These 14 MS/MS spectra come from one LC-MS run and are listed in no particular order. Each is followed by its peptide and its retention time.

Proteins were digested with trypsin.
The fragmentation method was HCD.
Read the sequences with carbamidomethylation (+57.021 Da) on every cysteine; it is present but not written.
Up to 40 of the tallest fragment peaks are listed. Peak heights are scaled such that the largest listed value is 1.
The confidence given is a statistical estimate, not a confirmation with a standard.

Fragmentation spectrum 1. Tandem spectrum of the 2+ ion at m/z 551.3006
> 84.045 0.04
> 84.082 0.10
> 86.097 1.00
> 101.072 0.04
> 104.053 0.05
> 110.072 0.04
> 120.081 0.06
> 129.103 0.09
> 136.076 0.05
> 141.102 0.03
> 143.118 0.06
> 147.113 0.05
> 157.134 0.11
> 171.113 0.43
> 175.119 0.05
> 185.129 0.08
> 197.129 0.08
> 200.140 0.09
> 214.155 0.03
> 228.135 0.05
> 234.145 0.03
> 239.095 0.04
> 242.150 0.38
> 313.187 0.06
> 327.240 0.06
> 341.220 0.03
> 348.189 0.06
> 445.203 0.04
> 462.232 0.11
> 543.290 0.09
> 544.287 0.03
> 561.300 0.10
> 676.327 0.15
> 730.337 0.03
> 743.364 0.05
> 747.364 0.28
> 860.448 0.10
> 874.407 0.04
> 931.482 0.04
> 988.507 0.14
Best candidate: IGALADVNNSK - 99%
Interpreted peaks:
  84.082 Imm-K-NH3
  86.097 Imm-L/I
  129.103 y1-H2O
  143.118 a2
  147.113 y1
  157.134 internal AL-CO
  171.113 b2
  185.129 internal AL
  214.155 a3
  234.145 y2
  242.150 b3
  313.187 internal GALA
  348.189 y3
  445.203 y4-NH3
  462.232 y4
  543.290 y5-H2O
  561.300 y5
  676.327 y6
  730.337 y7-NH3
  747.364 y7
  860.448 y8
  931.482 y9
  988.507 y10
Recorded at 21.1 min

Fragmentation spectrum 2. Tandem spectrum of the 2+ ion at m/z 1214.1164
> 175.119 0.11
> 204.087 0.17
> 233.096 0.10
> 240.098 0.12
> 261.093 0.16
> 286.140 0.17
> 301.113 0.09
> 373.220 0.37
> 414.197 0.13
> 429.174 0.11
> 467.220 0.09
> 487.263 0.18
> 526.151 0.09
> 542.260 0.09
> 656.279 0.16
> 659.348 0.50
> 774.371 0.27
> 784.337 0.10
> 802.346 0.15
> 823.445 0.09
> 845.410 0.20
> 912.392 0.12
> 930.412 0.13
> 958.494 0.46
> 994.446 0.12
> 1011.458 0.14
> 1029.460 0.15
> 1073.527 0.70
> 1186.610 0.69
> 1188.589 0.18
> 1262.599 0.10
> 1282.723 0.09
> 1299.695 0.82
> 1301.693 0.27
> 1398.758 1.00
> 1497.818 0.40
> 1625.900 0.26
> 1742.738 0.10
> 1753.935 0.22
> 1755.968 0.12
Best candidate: EMIGDQQQVVIIDLADTANPTR - 99%
Interpreted peaks:
  175.119 y1
  233.096 a2
  261.093 b2
  286.140 internal IGD
  301.113 internal GDQ
  373.220 y3
  414.197 internal IGDQ
  429.174 internal GDQQ
  487.263 y4
  656.279 b6-H2O
  659.348 y6
  774.371 y7
  784.337 b7-H2O
  802.346 b7
  845.410 y8
  912.392 b8-H2O
  930.412 b8
  958.494 y9
  1011.458 b9-H2O
  1029.460 b9
  1073.527 y10
  1186.610 y11
  1299.695 y12
  1398.758 y13
  1497.818 y14
  1625.900 y15
  1753.935 y16
Recorded at 68.4 min

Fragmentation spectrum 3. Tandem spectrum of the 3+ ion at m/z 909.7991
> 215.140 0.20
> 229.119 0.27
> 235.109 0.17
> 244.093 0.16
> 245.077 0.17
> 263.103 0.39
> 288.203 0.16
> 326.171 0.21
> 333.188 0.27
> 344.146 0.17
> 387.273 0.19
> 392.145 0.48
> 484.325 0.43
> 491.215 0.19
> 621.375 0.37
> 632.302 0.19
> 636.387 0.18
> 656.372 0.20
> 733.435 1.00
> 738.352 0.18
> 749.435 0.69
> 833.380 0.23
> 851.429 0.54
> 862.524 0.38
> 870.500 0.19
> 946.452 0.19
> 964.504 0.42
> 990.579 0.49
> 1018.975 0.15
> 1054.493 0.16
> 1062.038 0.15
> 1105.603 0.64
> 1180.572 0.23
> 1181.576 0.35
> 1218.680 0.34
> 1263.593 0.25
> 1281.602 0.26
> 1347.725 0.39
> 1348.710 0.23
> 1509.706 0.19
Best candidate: IVSHDEGLIDDSVEIDQIQSFVLR - 99%
Interpreted peaks:
  229.119 internal ID
  235.109 internal SF
  244.093 internal DQ
  245.077 internal DE
  288.203 y2
  344.146 internal IDD
  387.273 y3
  621.375 y5
  632.302 b12-H2O++
  738.352 b7
  749.435 y6
  851.429 b8
  862.524 y7
  964.504 b9
  990.579 y8
  1105.603 y9
  1218.680 y10
  1263.593 b12-H2O
  1281.602 b12
  1347.725 y11
  1509.706 b14
Recorded at 77.4 min

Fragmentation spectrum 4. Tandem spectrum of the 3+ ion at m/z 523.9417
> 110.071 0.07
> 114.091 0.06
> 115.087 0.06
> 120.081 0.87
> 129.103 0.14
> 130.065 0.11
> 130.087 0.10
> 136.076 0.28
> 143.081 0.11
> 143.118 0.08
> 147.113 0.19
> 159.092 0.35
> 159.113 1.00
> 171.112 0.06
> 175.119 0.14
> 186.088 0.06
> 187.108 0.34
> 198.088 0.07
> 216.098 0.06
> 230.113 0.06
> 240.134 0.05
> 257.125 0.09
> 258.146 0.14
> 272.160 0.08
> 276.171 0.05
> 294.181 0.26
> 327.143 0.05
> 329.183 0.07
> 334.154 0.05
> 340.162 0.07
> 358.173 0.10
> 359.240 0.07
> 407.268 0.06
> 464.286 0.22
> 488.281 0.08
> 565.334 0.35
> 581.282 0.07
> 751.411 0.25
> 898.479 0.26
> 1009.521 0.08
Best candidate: SVAANTQFWTGLFK - 99%
Interpreted peaks:
  115.087 internal AA-CO
  120.081 Imm-F
  129.103 y1-H2O
  130.087 y1-NH3
  143.081 internal AA
  143.118 internal VA-CO
  147.113 y1
  159.092 Imm-W
  159.113 a2
  171.112 internal VA
  186.088 internal AN
  187.108 b2
  198.088 internal NT-H2O
  216.098 internal NT
  230.113 internal TQ
  240.134 b3-H2O
  257.125 internal AAN
  258.146 b3
  272.160 internal TGL
  276.171 y2-H2O
  294.181 y2
  329.183 b4
  334.154 internal FW
  358.173 internal AANT
  407.268 y3
  464.286 y4
  565.334 y5
  751.411 y6
  898.479 y7
  1009.521 y8-NH3
Recorded at 70.4 min

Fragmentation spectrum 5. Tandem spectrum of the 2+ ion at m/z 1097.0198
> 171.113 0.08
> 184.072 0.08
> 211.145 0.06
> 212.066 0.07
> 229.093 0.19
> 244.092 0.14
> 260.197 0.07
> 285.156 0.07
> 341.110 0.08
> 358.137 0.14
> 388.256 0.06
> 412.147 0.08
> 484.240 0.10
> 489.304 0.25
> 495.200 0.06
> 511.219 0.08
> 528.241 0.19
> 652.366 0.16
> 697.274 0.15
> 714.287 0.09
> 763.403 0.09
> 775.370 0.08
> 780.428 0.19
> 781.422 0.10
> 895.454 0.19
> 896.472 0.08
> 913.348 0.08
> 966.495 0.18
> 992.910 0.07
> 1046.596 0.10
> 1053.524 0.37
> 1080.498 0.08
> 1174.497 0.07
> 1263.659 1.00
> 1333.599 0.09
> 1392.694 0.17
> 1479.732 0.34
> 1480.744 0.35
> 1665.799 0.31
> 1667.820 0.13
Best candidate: AVNNEGESEPLSADQYTQIK - 99%
Interpreted peaks:
  171.113 b2
  211.145 internal PL
  229.093 internal NN
  244.092 internal NE
  260.197 y2
  285.156 b3
  358.137 internal NNE
  388.256 y3
  484.240 internal PLSAD
  489.304 y4
  511.219 b5-NH3
  528.241 b5
  652.366 y5
  697.274 b7-NH3
  763.403 y6-NH3
  780.428 y6
  895.454 y7
  913.348 b9-NH3
  966.495 y8
  1053.524 y9
  1263.659 y11
  1392.694 y12
  1479.732 y13
  1480.744 y13 isotope
  1665.799 y15
Recorded at 38.7 min

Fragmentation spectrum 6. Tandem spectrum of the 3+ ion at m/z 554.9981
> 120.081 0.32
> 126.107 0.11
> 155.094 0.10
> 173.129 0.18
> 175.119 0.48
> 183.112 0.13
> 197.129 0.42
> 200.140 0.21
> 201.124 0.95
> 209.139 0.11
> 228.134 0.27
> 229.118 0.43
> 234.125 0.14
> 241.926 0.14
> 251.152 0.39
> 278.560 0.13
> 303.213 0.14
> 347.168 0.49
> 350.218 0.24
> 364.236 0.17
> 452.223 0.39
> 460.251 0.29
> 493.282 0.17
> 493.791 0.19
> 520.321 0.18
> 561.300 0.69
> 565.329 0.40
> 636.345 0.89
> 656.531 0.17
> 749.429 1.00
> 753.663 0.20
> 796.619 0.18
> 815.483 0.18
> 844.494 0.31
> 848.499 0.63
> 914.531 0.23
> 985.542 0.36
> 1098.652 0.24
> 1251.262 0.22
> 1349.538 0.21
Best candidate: [Gln->pyro-Glu]-QLLNILHVIALYNR - 99%
Interpreted peaks:
  175.119 y1
  197.129 a2
  200.140 internal LN-CO
  228.134 internal LN
  350.218 internal LHV
  364.236 internal ILH
  452.223 y3
  493.282 y8++
  565.329 b5
  636.345 y5
  749.429 y6
  815.483 b7
  848.499 y7
  914.531 b8
  985.542 y8
  1098.652 b10
Recorded at 98.1 min

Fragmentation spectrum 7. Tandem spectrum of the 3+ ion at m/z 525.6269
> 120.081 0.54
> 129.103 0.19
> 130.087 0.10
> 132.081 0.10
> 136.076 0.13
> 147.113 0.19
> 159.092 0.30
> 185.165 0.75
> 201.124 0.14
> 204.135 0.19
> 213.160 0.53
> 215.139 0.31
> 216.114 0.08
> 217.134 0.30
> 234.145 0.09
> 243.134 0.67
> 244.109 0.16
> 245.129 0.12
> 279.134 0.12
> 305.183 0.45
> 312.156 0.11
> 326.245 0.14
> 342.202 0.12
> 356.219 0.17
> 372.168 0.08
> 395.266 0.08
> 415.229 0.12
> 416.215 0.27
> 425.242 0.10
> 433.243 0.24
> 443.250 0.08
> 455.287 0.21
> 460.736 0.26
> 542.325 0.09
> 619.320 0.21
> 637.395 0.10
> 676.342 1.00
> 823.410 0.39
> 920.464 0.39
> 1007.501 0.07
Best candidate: LVLELSPFGWQTGK - 99%
Interpreted peaks:
  120.081 Imm-F
  129.103 y1-H2O
  130.087 y1-NH3
  147.113 y1
  159.092 Imm-W
  185.165 a2
  201.124 internal LS
  204.135 y2
  213.160 b2
  215.139 internal LE-CO
  216.114 internal GW-CO
  217.134 internal PF-CO
  243.134 internal LE
  244.109 internal GW
  245.129 internal PF
  305.183 y3
  326.245 b3
  342.202 internal VLE
  356.219 internal LEL
  372.168 internal GWQ
  415.229 y4-H2O
  416.215 y4-NH3
  433.243 y4
  443.250 internal LELS
  455.287 b4
  460.736 y8++
  619.320 y5
  637.395 b6-H2O
  676.342 y6
  823.410 y7
  920.464 y8
  1007.501 y9
Recorded at 72.5 min

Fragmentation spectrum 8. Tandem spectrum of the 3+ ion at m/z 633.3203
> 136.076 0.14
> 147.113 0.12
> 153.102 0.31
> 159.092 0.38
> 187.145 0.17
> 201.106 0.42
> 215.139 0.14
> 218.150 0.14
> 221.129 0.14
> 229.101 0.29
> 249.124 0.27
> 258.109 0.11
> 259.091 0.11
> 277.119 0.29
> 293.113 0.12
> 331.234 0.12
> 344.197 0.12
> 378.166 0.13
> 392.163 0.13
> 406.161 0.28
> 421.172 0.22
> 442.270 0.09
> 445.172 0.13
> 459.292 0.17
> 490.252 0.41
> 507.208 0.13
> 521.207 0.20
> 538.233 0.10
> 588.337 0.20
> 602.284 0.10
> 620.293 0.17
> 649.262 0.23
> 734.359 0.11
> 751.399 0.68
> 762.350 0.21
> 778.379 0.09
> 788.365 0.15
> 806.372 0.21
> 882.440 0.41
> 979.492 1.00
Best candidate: LTFEEWLPMYEQLAK - 99%
Interpreted peaks:
  136.076 Imm-Y
  147.113 y1
  159.092 Imm-W
  187.145 a2
  201.106 internal PM-CO
  215.139 b2
  218.150 y2
  221.129 internal TF-CO
  229.101 internal PM
  249.124 internal TF
  258.109 internal EQ
  259.091 internal EE
  277.119 internal FE
  293.113 internal YE
  331.234 y3
  344.197 b3-H2O
  378.166 internal TFE
  392.163 internal PMY
  406.161 internal FEE
  421.172 internal YEQ
  442.270 y4-NH3
  445.172 internal EEW
  459.292 y4
  490.252 y8++
  507.208 internal TFEE
  521.207 internal PMYE
  588.337 y5
  602.284 b5-H2O
  620.293 b5
  649.262 internal PMYEQ
  751.399 y6
  762.350 internal PMYEQL
  778.379 a6
  788.365 b6-H2O
  806.372 b6
  882.440 y7
  979.492 y8
Recorded at 83.8 min

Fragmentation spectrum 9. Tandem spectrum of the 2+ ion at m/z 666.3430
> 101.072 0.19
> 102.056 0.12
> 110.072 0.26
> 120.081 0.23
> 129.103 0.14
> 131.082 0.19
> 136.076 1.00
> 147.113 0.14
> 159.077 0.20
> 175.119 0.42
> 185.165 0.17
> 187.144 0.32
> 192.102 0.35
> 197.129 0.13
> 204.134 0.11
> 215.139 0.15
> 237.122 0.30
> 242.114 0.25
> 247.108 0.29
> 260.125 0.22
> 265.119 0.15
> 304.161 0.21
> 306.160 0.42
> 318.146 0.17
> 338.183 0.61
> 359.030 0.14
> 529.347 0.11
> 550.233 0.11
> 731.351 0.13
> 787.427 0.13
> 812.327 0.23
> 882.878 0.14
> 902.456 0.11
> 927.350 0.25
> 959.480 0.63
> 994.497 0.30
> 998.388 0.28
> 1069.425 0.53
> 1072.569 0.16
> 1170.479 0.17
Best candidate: SATLGDEEIQLR - 99%
Interpreted peaks:
  101.072 Imm-Q
  102.056 Imm-E
  131.082 a2
  159.077 b2
  175.119 y1
  242.114 b3-H2O
  260.125 b3
  529.347 y4
  787.427 y6
  902.456 y7
  959.480 y8
  1072.569 y9
Recorded at 38.7 min

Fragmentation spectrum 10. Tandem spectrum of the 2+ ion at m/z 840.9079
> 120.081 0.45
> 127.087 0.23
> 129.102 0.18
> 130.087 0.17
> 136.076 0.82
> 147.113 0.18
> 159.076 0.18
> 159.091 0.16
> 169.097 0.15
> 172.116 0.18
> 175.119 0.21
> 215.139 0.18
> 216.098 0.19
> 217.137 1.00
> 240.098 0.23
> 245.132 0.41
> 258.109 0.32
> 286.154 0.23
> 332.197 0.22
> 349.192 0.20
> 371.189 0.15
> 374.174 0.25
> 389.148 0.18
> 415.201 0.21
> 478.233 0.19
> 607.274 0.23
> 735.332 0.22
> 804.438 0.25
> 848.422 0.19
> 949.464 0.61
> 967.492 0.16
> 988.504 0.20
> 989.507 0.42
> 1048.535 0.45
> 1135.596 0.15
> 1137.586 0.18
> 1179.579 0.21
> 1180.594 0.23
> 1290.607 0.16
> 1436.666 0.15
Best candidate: MLEQMVTLQEEAMK - 99%
Interpreted peaks:
  129.102 y1-H2O
  130.087 y1-NH3
  147.113 y1
  215.139 internal TL
  217.137 a2
  240.098 internal EQ-H2O
  245.132 b2
  258.109 internal EQ
  349.192 y3
  374.174 b3
  389.148 internal EQM
  478.233 y4
  607.274 y5
  735.332 y6
  848.422 y7
  949.464 y8
  1048.535 y9
  1179.579 y10
  1290.607 y11-NH3
  1436.666 y12
Recorded at 58.1 min

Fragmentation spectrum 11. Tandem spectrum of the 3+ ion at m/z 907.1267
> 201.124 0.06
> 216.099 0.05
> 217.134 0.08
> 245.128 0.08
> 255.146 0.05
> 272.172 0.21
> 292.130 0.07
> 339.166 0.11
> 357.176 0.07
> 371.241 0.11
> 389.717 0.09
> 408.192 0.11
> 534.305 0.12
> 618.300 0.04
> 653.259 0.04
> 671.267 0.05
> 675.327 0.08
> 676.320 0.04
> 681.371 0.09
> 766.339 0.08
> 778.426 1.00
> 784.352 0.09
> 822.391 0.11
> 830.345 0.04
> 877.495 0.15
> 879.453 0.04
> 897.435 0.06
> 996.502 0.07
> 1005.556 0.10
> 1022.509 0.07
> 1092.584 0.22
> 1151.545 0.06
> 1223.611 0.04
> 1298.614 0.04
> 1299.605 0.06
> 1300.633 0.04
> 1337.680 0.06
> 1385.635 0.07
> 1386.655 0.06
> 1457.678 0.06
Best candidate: AGYYDTILVVGTENMSQVPFYVPR - 90%
Interpreted peaks:
  216.099 internal SQ
  217.134 internal PF-CO
  245.128 internal PF
  255.146 y2-NH3
  272.172 y2
  292.130 b3
  371.241 y3
  389.717 y6++
  408.192 internal PFY
  534.305 y4
  653.259 b6-H2O
  671.267 b6
  681.371 y5
  766.339 b7-H2O
  778.426 y6
  784.352 b7
  877.495 y7
  897.435 b8
  996.502 b9
  1005.556 y8
  1092.584 y9
  1337.680 y11
Likely interfering peptide: EVQASFETVFGGNWNK (2+, m/z 906.93): b3 357.176, y5 618.300, y7 822.391, y9 1022.509, y10 1151.545, y11 1298.614
Recorded at 84.0 min

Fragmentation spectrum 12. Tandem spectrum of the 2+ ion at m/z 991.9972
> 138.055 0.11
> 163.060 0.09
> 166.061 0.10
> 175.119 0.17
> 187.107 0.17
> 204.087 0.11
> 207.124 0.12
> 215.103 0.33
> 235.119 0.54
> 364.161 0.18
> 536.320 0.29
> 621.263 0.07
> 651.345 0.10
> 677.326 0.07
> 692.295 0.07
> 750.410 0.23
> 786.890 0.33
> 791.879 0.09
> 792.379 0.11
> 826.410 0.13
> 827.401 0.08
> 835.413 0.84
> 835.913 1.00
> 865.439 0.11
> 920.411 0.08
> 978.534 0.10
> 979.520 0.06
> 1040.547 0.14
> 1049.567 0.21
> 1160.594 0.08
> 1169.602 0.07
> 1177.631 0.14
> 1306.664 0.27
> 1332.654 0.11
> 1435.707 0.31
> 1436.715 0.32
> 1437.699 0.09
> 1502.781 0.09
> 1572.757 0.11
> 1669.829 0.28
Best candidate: DVVPHEEQALDVDTIFR - 99%
Interpreted peaks:
  175.119 y1
  187.107 a2
  207.124 internal PH-CO
  215.103 b2
  235.119 internal PH
  364.161 internal PHE
  536.320 y4
  621.263 internal PHEEQ
  651.345 y5
  677.326 b6
  750.410 y6
  786.890 y13++
  826.410 y14-H2O++
  835.413 y14++
  835.913 y14++ isotope
  865.439 y7
  978.534 y8
  1049.567 y9
  1160.594 y10-NH3
  1177.631 y10
  1306.664 y11
  1332.654 b12
  1435.707 y12
  1436.715 y12 isotope
  1572.757 y13
  1669.829 y14
Recorded at 60.3 min

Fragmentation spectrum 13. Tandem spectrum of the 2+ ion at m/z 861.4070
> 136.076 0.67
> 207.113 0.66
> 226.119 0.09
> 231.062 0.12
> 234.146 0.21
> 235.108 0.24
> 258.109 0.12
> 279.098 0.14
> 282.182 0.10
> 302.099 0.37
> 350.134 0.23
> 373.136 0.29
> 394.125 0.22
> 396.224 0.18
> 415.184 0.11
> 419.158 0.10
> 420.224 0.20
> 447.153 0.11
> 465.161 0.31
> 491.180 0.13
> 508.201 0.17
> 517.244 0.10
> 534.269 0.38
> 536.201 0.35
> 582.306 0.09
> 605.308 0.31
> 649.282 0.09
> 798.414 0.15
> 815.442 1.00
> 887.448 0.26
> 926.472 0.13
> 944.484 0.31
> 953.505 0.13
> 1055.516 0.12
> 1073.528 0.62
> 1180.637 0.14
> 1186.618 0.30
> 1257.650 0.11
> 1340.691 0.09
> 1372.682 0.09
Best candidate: AYDDAIEEPLANWSK - 99%
Interpreted peaks:
  136.076 Imm-Y
  207.113 a2
  231.062 internal DD
  234.146 y2
  235.108 b2
  279.098 internal YD
  282.182 internal PLA
  302.099 internal DDA
  350.134 b3
  394.125 internal YDD
  396.224 internal PLAN
  415.184 internal DDAI
  420.224 y3
  447.153 b4-H2O
  465.161 b4
  508.201 a5
  517.244 y4-NH3
  534.269 y4
  536.201 b5
  582.306 internal PLANW
  605.308 y5
  649.282 b6
  798.414 y7-NH3
  815.442 y7
  926.472 y8-H2O
  944.484 y8
  1055.516 y9-H2O
  1073.528 y9
  1186.618 y10
  1257.650 y11
  1372.682 y12
Recorded at 57.6 min

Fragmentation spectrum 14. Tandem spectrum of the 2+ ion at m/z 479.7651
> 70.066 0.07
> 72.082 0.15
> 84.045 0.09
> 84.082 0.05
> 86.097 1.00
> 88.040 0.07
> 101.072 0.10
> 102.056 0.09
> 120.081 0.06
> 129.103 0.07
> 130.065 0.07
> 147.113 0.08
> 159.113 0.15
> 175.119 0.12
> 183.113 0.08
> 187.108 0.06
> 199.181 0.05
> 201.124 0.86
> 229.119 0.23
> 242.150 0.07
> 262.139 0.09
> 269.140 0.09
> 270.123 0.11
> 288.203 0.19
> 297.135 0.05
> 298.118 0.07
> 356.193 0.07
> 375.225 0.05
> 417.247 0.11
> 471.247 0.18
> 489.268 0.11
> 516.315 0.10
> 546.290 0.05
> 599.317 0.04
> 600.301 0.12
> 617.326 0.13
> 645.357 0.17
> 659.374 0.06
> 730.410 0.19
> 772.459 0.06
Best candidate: DLIQNLDK - 99%
Interpreted peaks:
  84.045 Imm-Q-NH3
  84.082 Imm-K-NH3
  86.097 Imm-L/I
  88.040 a1
  101.072 Imm-Q
  129.103 y1-H2O
  147.113 y1
  201.124 a2
  229.119 b2
  242.150 internal IQ
  262.139 y2
  356.193 internal IQN
  375.225 y3
  471.247 parent-NH3++
  489.268 y4
  599.317 y5-H2O
  600.301 y5-NH3
  617.326 y5
  730.410 y6
Recorded at 38.3 min